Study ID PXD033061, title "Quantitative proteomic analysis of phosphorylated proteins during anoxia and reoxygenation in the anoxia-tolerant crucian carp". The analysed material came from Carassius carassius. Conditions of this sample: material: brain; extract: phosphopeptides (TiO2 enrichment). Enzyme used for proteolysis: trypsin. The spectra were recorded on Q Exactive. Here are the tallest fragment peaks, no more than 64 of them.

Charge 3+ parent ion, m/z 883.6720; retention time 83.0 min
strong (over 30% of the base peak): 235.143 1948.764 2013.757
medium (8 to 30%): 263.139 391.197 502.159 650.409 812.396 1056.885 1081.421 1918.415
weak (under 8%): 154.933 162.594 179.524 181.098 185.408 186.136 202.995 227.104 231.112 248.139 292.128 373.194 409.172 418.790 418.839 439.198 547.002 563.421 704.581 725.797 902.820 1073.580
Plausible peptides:
- VYQFPEC[Carbamidomethyl]DS[Phospho]DEEEEFKQM[Oxidation]DK	90%
Mass error: -1.1 ppm
Bonds covered: 5 of 19
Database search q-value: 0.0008
Stretches of unproven order: V1-Y2, F4-E14, F15-K16, M18-K20
Identified fragments: int. PE at 227.104; a(2) at 235.143; b(2) at 263.139; int. YQ at 292.128; b(3)-18 at 373.194; b(3) at 391.197; y(3) at 409.172; int. YQF at 439.198; int. PEC[Carbamidomethyl]D at 502.159; y(6) at 812.396; b(16)(2+) at 1056.885; y(16)-98 at 2013.757